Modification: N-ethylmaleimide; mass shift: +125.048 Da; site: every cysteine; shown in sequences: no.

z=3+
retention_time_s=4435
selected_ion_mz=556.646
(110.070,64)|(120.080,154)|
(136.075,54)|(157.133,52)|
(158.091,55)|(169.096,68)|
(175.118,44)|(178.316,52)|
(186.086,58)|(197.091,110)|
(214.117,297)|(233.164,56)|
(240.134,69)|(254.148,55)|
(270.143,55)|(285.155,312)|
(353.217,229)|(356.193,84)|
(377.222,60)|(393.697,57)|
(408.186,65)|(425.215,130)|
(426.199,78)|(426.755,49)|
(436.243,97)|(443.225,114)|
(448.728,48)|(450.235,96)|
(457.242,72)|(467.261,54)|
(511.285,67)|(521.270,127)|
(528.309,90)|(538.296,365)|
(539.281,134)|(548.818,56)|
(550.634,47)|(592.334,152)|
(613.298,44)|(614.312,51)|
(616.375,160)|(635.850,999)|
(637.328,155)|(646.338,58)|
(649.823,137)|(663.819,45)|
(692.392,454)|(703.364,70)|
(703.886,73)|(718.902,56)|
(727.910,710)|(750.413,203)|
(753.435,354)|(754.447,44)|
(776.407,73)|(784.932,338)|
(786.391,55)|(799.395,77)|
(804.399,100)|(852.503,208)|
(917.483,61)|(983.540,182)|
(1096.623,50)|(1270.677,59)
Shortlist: {"VNALSSLMVHSLIQR": "99%"}
Mods: none
Theoretical neutral mass: 1666.9189 Da
Intensity explained: 59%
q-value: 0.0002
Observed mass: 1666.916 Da
Order not fixed by the main ion series: S11-Q14
Assignments: {"imm H": 110.070, "y1-NH3": 158.091, "y1": 175.118, "internal NA": 186.086, "b2-NH3": 197.091, "b2": 214.117, "b3": 285.155, "y6++": 377.222, "y7++": 426.755, "b5-H2O": 467.261, "y9++": 548.818, "prec-H2O+++": 550.634, "y10++": 592.334, "y5": 616.375, "y11++": 635.850, "y12++": 692.392, "y13-H2O++": 718.902, "y13++": 727.910, "y6": 753.435, "y14-NH3++": 776.407, "y14++": 784.932, "b8-NH3": 799.395, "y7": 852.503, "y8": 983.540, "y9": 1096.623, "y11": 1270.677}

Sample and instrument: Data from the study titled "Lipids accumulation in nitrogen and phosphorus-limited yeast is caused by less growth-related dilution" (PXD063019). The study's record names Yarrowia lipolytica and Rhodotorula toruloides. Sample details: strain: IFO0880; material: cells; method: label-free data-dependent acquisition, Orbitrap Fusion Lumos. The sample was digested using trypsin. How were the ions fragmented? By HCD.